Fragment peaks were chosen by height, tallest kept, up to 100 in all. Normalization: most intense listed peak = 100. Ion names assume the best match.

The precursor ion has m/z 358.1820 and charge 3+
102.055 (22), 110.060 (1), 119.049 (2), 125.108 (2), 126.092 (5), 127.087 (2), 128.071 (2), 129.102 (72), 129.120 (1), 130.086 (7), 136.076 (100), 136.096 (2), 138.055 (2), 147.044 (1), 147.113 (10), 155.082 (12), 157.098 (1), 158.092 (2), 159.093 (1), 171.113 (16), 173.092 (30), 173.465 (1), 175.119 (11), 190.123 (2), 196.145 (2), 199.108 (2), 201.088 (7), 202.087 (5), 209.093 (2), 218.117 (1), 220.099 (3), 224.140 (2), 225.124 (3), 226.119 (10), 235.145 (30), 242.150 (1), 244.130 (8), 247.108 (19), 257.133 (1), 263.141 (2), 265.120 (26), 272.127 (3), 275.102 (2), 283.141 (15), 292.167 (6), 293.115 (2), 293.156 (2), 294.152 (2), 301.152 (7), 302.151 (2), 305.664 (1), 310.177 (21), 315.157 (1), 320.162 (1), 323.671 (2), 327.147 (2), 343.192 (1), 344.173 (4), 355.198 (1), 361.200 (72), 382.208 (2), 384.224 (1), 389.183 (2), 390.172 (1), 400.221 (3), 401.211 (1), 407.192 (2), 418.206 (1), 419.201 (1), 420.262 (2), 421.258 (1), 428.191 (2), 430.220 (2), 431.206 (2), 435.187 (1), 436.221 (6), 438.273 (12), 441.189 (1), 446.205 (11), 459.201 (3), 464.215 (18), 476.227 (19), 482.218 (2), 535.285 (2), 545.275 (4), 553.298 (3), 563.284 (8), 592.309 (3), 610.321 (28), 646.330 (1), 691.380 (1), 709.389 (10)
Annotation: {"y1+": 147.113, "y2+": 310.177, "y3+": 438.273, "y4+": 553.298, "y5+": 610.321, "y5++": 305.664, "y6+": 709.389, "y6++": 355.198, "b2+": 201.088, "y1-H2O+": 129.102, "y1-NH3+": 130.086, "y2-H2O+": 292.167, "y3-H2O+": 420.262, "y4-H2O+": 535.285, "y5-H2O+": 592.309, "y6-H2O+": 691.380, "a2+": 173.092, "int(VGD)": 272.127, "int(GDK)": 301.152, "int(YVG)": 320.162, "int(VGDK)": 400.221, "int(DKY)": 407.192, "int(YVGD)": 435.187, "int(GDKY)": 464.215, "immonium E": 102.055, "immonium Y": 136.076}
Peptide matches: {"AEYVGDKYK": "99%"}
Modified residues: none
Formula: C49H73N11O16
Monoisotopic mass: 1071.5237 Da
Precursor error: +0.5 ppm
Intensity explained: 51%
Bonds covered: 7 of 8
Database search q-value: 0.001
Source protein: Autotransporter beta-domain protein (HMPREF0397_2106, D5RFX1)
Measured neutral mass: 1071.524 Da
Stretches of unproven order: A1-E2

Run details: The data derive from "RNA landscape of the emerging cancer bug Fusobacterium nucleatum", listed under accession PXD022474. The sample was sourced from Fusobacterium nucleatum subsp. nucleatum ATCC 23726. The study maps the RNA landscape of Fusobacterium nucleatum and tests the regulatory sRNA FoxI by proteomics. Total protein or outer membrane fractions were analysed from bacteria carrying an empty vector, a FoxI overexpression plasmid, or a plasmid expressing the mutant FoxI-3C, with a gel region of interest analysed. Sample conditions: strain: ATCC 23726. The digesting enzyme was trypsin. MS instrument: Orbitrap Fusion | fragmentation: HCD.